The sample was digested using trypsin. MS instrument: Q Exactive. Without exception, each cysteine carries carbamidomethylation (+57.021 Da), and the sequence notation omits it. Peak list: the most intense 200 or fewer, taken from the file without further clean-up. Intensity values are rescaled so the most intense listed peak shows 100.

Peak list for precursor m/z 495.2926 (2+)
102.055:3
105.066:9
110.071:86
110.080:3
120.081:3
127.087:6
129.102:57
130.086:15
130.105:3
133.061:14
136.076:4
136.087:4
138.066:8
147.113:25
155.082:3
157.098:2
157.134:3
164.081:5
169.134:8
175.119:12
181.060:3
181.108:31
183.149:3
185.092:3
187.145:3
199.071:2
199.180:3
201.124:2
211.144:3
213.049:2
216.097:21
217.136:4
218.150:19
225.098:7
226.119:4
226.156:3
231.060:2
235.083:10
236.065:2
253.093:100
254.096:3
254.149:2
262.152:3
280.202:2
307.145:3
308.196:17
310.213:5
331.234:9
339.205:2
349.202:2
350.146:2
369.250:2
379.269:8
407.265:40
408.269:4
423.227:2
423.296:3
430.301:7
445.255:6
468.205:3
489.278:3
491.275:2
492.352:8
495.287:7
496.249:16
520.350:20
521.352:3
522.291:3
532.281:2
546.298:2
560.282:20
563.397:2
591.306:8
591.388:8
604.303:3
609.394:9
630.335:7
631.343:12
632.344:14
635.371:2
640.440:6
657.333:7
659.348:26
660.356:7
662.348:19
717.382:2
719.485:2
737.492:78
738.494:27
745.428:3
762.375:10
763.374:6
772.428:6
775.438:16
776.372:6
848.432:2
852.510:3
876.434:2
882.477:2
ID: HDPPIVLAK (0.99)
PTMs: none; Calculated monoisotopic mass: 988.5706 Da; Explained intensity: 62%; Backbone bonds with an ion: 7 of 8; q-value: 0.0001; Order not shown by the fragments: P4-I5
Marked peaks:
253.093: b2+
110.071: H immonium
737.492: y7+
129.102: y1-H2O+
407.265: internal-PPIV
738.494: y7+ isotope
659.348: b6+
147.113: y1+
520.350: internal-PPIVL
560.282: b5+
218.150: y2+
308.196: internal-PPI
130.086: y1-NH3+
235.083: b2-H2O+
331.234: y3+
591.388: internal-PPIVLA
430.301: y4+
660.356: b6+ isotope
225.098: a2+
772.428: b7+
640.440: y6+
310.213: internal-PIV
408.269: internal-PPIV isotope
254.096: b2+ isotope
423.296: internal-PIVL
852.510: y8+
183.149: internal-PI-CO
211.144: internal-PI
521.352: internal-PPIVL isotope
130.105: y1-H2O+ isotope
423.227: internal-DPPI
350.146: b3+
369.250: y7++
201.124: y2-NH3+